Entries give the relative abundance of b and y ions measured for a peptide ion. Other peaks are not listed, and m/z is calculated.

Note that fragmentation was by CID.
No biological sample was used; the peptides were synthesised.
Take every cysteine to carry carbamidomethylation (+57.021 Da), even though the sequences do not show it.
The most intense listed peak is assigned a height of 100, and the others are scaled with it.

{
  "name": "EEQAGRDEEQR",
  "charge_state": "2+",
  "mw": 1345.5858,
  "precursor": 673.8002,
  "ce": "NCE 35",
  "ms2": [[303.178,65,"y2"],[416.699,16,"y6++"],[432.220,24,"y3"],[445.210,6,"y7++"],[480.728,4,"y8++"],[544.758,59,"y9++"],[561.263,61,"y4"],[609.279,49,"y10++"],[676.290,1,"y5"],[786.338,59,"b7"],[832.391,1,"y6"],[889.412,4,"y7"],[915.380,28,"b8"],[1044.423,100,"b9"],[1172.481,8,"b10"]]
}

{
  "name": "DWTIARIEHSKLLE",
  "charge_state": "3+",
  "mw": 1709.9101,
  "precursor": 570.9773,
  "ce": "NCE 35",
  "ms2": [[302.114,7,"b2"],[363.711,3,"y6++"],[403.161,3,"b3"],[502.324,1,"y4"],[516.245,3,"b4"],[589.356,4,"y5"],[598.343,19,"y10++"],[654.885,17,"y11++"],[705.409,100,"y12++"],[725.894,2,"b12++"],[726.414,6,"y6"],[782.436,11,"b13++"],[985.510,2,"b8"]]
}

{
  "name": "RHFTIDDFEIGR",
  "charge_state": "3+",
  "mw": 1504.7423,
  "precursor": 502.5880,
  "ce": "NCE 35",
  "ms2": [[175.119,4,"y1"],[221.121,3,"b3++"],[232.140,22,"y2"],[237.637,1,"y4++"],[271.645,18,"b4++"],[294.167,15,"b2"],[311.171,14,"y5++"],[328.187,14,"b5++"],[345.224,63,"y3"],[368.685,5,"y6++"],[385.701,46,"b6++"],[426.198,7,"y7++"],[441.236,12,"b3"],[443.214,100,"b7++"],[474.267,87,"y4"],[482.740,12,"y8++"],[516.749,18,"b8++"],[533.264,3,"y9++"],[542.283,29,"b4"],[581.270,38,"b9++"],[606.798,6,"y10++"],[621.336,43,"y5"],[637.812,16,"b10++"],[655.367,23,"b5"],[666.323,3,"b11++"],[736.362,36,"y6"],[770.394,11,"b6"],[851.389,46,"y7"],[885.421,18,"b7"],[964.473,7,"y8"],[1032.490,2,"b8"],[1161.532,2,"b9"]]
}

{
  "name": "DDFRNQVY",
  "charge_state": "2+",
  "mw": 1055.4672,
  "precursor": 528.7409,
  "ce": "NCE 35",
  "ms2": [[182.081,38,"y1"],[231.061,3,"b2"],[281.150,9,"y2"],[378.130,1,"b3"],[388.670,12,"b6++"],[413.714,2,"y6++"],[438.204,98,"b7++"],[534.231,2,"b4"],[648.274,2,"b5"],[679.352,4,"y5"],[776.332,22,"b6"],[826.421,5,"y6"],[875.401,100,"b7"]]
}